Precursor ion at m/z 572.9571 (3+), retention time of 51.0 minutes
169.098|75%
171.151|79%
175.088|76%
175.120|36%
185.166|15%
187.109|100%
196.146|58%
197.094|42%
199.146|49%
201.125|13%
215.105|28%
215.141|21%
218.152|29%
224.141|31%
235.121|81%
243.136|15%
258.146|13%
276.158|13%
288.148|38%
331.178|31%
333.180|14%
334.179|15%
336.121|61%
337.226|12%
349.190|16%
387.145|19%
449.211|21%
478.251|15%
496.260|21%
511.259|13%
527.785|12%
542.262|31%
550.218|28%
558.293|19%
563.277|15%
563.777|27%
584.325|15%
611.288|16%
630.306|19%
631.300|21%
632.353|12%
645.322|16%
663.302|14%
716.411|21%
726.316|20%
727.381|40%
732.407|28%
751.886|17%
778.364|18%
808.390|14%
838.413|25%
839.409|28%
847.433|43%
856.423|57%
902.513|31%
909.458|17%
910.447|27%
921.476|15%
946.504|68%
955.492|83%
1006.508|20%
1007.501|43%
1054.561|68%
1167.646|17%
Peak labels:
276.16: y2 +EK
542.26: y4 +HE
727.38: y6 +GK
856.42: y7 +E
955.49: y8 +V
478.25: y8++
1054.56: y9 +V
527.79: y9++
1167.65: y10 +I
584.33: y10++
751.89: y13++ +DGY
215.11: b2 +(+42.01)-TA
550.22: b5 +DGY
663.30: b6 +I
258.15: y2-H2O
838.41: y7-H2O
197.09: b2-H2O
187.11: a2
334.18: internal GYI
336.12: internal DGY
Suggested sequence: (+42.01)-TADGYIVVEGKHEEK
Estimated probability: 0.80
Other possibilities: none close

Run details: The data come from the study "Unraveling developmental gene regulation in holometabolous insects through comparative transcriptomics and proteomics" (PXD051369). The biological material was derived from Bombyx mori. Conditions of this sample: material: whole animal; time: egg, freshly laid (white); stage: egg. The protease used was trypsin. Instrument = Orbitrap Exploris 480; fragmentation = HCD.